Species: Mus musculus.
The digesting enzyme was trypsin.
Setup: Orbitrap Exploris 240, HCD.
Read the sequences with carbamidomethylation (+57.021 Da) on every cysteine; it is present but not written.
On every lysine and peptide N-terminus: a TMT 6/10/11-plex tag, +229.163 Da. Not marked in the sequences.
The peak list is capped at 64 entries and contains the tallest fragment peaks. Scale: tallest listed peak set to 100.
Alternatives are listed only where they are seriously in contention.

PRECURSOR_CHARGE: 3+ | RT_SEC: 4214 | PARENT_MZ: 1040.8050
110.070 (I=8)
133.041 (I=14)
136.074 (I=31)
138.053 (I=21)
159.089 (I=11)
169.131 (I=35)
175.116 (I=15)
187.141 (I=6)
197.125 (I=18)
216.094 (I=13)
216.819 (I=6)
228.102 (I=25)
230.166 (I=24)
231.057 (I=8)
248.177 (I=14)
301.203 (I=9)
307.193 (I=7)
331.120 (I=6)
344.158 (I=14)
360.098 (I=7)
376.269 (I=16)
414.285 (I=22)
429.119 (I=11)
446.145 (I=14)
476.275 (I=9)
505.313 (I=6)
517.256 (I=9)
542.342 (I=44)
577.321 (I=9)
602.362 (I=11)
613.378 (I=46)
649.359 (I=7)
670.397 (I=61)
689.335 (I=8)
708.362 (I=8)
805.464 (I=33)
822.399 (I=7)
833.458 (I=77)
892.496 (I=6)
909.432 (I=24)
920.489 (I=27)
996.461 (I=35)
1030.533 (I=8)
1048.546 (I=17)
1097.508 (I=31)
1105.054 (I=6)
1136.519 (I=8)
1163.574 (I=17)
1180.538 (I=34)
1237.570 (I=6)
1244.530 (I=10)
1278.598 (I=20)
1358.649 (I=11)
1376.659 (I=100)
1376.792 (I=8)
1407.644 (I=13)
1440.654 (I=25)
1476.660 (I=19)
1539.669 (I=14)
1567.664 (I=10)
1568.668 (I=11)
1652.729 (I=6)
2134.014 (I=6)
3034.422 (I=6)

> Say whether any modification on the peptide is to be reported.
Yes, the peptide has oxidation on M16.

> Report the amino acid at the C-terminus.
It is arginine (R).

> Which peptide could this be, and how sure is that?
AIQAGYSQDDECIPVM[+15.9949]TSSNMTSTIR
Assignment confidence: 0.99

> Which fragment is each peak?
1376.659 = y13-CH4SO, 833.458 = b6, 670.397 = b5, 613.378 = b4, 542.342 = b3, 169.131 = internal PV-CO, 996.461 = y9, 1180.538 = y11-CH4SO, 805.464 = a6, 1097.508 = y10, 136.074 = imm(Y), 920.489 = b7, 1440.654 = y13, 909.432 = y8, 230.166 = whole tag, 414.285 = b2, 1278.598 = b10, 197.125 = internal PV, 1048.546 = b8, 1163.574 = b9, 175.116 = y1, 446.145 = internal SQDD, 1539.669 = a12, 344.158 = internal PVM[+15.9949], 133.041 = imm(C(cam)), 216.094 = internal SQ, 1407.644 = b11, 1568.668 = b12 13C, 1244.530 = y11, 1567.664 = b12, 577.321 = y5, 301.203 = b1, 476.275 = y4, 708.362 = y6, 231.057 = internal DD, 1030.533 = b8-H2O, 360.098 = internal DDE, 822.399 = y7, 331.120 = internal SQD, 892.496 = a7

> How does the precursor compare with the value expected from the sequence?
Calculation gives m/z 1040.8210, hence an error of -15.4 ppm.